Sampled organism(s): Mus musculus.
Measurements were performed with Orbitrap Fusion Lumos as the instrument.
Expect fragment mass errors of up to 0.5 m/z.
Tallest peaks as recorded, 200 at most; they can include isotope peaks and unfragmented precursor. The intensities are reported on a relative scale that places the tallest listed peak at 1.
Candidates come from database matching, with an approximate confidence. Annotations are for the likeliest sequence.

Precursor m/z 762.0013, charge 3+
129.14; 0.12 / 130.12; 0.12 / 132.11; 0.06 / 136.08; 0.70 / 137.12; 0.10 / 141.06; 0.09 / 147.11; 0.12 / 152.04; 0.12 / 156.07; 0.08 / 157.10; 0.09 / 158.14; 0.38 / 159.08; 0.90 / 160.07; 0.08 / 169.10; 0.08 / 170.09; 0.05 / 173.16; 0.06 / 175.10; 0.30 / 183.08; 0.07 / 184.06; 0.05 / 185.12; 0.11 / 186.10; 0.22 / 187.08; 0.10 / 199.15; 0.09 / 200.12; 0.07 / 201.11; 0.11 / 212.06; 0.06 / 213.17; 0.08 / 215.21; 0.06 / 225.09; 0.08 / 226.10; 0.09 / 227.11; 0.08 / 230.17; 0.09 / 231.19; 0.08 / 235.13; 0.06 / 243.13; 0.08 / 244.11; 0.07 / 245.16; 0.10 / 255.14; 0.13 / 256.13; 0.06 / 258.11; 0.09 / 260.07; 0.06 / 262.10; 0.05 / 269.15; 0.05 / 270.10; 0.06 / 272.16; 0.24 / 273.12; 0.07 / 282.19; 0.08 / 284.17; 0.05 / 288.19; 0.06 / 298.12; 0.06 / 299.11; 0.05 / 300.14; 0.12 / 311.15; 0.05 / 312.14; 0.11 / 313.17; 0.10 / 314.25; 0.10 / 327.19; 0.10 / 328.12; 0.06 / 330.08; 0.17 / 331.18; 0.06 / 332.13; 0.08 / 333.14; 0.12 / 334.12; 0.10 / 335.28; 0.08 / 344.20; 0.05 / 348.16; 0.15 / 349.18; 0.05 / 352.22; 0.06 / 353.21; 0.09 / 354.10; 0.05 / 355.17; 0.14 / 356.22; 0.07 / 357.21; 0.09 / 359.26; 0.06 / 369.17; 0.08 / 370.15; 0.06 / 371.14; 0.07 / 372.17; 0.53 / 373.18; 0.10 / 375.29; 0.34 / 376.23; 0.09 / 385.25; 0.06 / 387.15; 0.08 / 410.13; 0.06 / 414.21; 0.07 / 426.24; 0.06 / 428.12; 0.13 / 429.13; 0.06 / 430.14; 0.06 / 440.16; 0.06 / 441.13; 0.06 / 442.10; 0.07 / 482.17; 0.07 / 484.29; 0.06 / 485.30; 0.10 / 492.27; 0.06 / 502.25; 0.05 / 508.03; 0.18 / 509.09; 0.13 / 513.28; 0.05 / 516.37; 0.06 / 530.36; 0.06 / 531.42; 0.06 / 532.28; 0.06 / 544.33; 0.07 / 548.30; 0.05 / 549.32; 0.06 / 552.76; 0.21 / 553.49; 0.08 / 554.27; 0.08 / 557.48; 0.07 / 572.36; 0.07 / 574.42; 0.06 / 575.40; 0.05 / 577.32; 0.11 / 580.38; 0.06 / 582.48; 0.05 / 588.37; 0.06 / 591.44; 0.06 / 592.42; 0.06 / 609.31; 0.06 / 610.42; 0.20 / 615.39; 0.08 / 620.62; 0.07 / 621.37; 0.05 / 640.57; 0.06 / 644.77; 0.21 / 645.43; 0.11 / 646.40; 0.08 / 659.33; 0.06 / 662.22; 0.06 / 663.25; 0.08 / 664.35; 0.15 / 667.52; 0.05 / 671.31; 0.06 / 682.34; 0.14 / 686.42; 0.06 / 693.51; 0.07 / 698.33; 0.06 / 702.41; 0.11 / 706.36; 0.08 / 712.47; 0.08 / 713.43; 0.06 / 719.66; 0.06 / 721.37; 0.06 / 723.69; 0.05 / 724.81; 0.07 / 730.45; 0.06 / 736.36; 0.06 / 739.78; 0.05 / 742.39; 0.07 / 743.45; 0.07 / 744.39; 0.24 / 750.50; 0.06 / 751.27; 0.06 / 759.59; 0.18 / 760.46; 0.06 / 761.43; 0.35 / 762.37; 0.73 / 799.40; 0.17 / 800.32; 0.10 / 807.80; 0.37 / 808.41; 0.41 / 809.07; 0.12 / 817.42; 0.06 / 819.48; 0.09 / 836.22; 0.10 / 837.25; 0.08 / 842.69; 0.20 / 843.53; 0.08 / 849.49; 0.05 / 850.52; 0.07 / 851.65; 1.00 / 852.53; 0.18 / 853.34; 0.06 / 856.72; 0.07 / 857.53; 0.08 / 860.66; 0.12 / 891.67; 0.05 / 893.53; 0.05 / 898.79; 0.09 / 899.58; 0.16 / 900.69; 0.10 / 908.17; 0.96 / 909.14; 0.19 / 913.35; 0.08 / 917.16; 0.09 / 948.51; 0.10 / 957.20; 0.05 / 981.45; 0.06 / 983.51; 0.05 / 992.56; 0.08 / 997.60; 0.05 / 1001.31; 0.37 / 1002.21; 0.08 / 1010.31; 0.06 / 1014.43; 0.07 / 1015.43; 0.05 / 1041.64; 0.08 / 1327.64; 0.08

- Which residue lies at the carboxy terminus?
  R, that is, arginine.

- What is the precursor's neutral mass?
  Multiplying (m/z − 1.00728) by 3 gives a neutral mass of 2282.982 Da.

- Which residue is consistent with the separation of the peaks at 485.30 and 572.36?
  The observed gap, 87.06, agrees with the residue mass of serine (S), 87.03.

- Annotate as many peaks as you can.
  175.10 [y1], 262.10 [y2], 375.29 [y3], 577.32 [y5], 706.36 [y6], 819.48 [y7], 948.51 [y8], 552.76 [y9(2+)], 610.42 [y10(2+)], 808.41 [y13(2+)], 186.10 [b2], 372.17 [b3], 485.30 [b4], 572.36 [b5], 157.10 [y1-H2O], 245.16 [y2-NH3], 357.21 [y3-H2O], 702.41 [y12-H3PO4(2+)], 759.59 [y13-H3PO4(2+)], 851.65 [y15-H3PO4(2+)], 908.17 [y16-H3PO4(2+)], 1001.31 [y17-H3PO4(2+)], 355.17 [b3-NH3], 158.14 [a2], 159.08 [imm. W], 373.18 [b3 13C], 376.23 [y3 13C]

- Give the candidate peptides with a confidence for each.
  NAWLSPNDS[+79.9663]DRELESDLSR, very high, 99%